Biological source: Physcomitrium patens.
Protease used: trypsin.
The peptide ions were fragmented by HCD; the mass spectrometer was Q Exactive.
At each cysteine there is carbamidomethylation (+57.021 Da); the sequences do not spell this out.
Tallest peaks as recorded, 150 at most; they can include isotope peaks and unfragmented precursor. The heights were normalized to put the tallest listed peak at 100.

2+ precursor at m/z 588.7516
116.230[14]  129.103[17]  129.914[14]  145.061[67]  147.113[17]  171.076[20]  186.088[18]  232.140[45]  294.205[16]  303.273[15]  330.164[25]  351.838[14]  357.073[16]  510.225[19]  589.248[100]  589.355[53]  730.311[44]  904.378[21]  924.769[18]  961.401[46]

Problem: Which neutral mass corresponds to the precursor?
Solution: A neutral mass of 1175.489 Da follows from (m/z − 1.00728) × 2.

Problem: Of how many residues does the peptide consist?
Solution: 12 amino acid residues.

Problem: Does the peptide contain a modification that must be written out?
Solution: The answer is no.

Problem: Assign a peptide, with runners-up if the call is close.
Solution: SGAGSSGYYDGR (prob. 99%)

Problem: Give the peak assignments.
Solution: 232.140 y(2) | 510.225 y(4) | 730.311 y(6) | 904.378 y(8) | 961.401 y(9) | 145.061 b(2) | 186.088 int(GAG)

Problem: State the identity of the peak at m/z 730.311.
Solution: mz=730.311; ion=y(6); description=the last 6 residues (GYYDGR), charge 1+

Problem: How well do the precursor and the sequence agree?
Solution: The m/z should be 588.7494 in theory, so the error is +3.7 ppm.

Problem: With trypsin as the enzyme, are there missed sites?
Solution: None.